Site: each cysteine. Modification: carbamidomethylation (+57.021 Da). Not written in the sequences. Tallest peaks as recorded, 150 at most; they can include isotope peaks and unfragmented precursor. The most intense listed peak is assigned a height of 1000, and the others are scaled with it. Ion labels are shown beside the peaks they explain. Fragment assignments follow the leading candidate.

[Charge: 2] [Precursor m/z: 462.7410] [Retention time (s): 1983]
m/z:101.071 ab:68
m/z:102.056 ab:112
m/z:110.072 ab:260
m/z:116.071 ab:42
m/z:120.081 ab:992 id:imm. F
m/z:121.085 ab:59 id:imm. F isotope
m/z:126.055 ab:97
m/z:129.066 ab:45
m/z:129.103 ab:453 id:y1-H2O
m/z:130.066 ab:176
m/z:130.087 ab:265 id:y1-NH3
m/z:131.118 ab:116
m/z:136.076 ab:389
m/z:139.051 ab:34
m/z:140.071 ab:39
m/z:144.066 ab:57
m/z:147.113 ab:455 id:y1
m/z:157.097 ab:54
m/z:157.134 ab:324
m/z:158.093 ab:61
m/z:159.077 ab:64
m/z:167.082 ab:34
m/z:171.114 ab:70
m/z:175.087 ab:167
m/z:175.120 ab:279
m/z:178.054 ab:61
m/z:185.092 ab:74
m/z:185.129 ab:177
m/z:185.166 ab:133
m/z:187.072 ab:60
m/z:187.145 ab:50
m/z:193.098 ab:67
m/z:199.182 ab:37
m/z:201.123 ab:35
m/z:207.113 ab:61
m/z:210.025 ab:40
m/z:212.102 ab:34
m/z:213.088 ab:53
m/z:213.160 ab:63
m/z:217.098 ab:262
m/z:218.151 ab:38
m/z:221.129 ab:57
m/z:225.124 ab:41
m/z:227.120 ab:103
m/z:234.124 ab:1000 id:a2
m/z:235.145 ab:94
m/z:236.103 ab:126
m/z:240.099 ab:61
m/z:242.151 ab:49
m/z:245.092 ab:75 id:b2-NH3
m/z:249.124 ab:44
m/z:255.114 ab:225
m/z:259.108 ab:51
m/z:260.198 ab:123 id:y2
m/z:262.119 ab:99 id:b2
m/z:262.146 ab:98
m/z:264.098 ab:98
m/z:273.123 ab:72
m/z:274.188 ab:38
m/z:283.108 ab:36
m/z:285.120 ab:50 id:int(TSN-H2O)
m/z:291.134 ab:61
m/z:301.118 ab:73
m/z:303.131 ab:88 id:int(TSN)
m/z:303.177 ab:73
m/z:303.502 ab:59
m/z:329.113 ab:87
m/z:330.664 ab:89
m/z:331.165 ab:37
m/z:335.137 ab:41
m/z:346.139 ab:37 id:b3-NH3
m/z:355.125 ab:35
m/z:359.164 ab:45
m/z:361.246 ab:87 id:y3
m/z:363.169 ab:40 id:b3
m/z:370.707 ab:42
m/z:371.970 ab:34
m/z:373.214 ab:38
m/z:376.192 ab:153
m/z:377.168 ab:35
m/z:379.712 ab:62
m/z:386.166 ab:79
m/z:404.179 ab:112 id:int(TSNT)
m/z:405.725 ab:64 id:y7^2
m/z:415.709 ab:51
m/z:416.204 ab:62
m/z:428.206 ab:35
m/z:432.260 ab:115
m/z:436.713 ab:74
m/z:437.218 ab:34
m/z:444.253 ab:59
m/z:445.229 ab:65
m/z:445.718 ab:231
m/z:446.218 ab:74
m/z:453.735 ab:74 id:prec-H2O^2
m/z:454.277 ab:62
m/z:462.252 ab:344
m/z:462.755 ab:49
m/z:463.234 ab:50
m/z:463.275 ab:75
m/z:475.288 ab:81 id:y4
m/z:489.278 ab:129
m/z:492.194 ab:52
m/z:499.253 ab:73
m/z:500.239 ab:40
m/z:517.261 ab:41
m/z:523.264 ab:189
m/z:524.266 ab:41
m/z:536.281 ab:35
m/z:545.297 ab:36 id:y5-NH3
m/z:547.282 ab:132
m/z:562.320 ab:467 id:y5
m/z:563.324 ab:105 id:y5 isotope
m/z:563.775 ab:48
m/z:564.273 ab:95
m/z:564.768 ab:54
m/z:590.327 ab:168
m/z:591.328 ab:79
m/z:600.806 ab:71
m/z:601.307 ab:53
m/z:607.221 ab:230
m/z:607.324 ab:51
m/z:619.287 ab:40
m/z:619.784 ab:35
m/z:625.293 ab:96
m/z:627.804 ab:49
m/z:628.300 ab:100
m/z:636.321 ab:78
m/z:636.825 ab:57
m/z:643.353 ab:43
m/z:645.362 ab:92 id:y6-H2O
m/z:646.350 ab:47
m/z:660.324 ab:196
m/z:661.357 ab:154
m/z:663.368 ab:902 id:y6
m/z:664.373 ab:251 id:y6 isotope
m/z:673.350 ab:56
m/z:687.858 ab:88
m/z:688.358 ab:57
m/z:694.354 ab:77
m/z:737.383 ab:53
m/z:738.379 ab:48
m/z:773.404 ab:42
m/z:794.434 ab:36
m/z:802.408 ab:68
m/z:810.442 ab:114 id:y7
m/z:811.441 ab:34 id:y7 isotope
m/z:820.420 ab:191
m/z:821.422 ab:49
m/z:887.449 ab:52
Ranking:
#1 NFTSNTLK (0.90)
Monoisotopic mass: 923.4712 Da
Bond coverage: 7 of 7
Protein: SPFH domain-containing protein (KB449_07870, A0ABT6TFZ3)
Location: 104-111
Precursor neutral mass: 923.467 Da
Order taken from the database: none

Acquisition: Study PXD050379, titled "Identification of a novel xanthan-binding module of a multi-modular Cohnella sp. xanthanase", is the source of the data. The sample was obtained from Cohnella sp. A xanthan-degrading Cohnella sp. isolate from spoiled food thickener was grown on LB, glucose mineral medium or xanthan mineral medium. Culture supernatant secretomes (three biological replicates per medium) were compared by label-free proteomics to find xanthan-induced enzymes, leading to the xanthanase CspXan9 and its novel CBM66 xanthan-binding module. Experimental condition: strain: 56 VKM B-36720; genome: JAZDQE000000000; material: culture supernatant (secretome); extract: in-gel tryptic digest. Proteins were cut into peptides with trypsin. Peptides were fragmented with HCD and the spectra were recorded on Q Exactive HF.